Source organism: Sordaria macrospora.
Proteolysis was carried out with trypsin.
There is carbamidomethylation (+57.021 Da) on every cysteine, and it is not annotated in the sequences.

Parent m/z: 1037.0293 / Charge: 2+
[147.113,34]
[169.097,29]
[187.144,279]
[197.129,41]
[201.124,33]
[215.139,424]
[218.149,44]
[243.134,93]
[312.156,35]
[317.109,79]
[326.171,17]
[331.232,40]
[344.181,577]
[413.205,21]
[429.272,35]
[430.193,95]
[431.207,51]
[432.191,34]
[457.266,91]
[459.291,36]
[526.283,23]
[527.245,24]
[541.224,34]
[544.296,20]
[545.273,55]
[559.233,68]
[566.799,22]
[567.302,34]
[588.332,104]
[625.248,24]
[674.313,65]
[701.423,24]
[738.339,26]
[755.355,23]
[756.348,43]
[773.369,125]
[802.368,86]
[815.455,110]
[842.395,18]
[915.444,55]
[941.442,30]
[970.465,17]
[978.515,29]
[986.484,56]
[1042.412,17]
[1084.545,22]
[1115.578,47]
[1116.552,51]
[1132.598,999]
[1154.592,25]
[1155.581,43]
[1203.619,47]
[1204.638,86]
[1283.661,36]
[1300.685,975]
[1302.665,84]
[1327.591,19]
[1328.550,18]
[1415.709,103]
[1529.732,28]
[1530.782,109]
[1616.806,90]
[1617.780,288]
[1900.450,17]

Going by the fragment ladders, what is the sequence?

For precursor m/z 1037.0293 and charge 2+: neutral mass 2072.044 Da.

In the y series, reading runs from the C-terminus and begins at water plus a proton (19.018):
y1 147.113: +128.095 = K
y2 218.149: +71.036 = A
y3 331.232: +113.083 = L/I
y4 459.291: +128.059 = Q
y5 588.332: +129.041 = E
y6 701.423: +113.091 = L/I
y7 815.455: +114.032 = N
y8 978.515: +163.060 = Y
y10 1132.598: +154.083 = possibly G + P
y11 1203.619: +71.021 = A
y12 1300.685: +97.066 = P
y13 1415.709: +115.024 = D
y14 1529.732: +114.023 = N
From the last y ion to the intact peptide (MH+): 543.32 = residues not identified by this step

b ions read from the N-terminal end; the starting point is a proton (1.007):
b2 215.139: +214.132 = possibly L/I + T
b3 344.181: +129.042 = E
b4 457.266: +113.085 = L/I
b5 544.296: +87.030 = S
b7 773.369: +229.073 = possibly D + N
b9 941.442: +168.073 = possibly A + P

These steps get as far as [214.132 Da]ELSNDPA[154.083 Da]YNLEQLAK, leaving the gaps open. Read L as L or I.

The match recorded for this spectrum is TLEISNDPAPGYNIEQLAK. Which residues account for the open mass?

TL accounts for the 214.132 gap (calc. 214.132).
PG accounts for the 154.083 gap (calc. 154.074).
Whole peptide: calculated 2072.043 Da, measured 2072.044.

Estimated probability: 99%
Ion assignments: 147.113 (y1), 169.097 (int PA), 187.144 (a2), 197.129 (b2-H2O), 201.124 (y2-NH3), 215.139 (b2), 218.149 (y2), 243.134 (int LE), 317.109 (int SND), 326.171 (b3-H2O), 331.232 (y3), 344.181 (b3), 429.272 (a4), 430.193 (int ISND), 457.266 (b4), 459.291 (y4), 526.283 (b5-H2O), 544.296 (b5), 545.273 (int PGYNI), 566.799 (y10²⁺), 588.332 (y5), 674.313 (int PGYNIE), 701.423 (y6), 755.355 (b7-H2O), 756.348 (b7-NH3), 773.369 (b7), 815.455 (y7), 941.442 (b9), 978.515 (y8), 1115.578 (y10-NH3), 1132.598 (y10), 1203.619 (y11), 1283.661 (y12-NH3), 1300.685 (y12), 1415.709 (y13), 1529.732 (y14), 1616.806 (y15)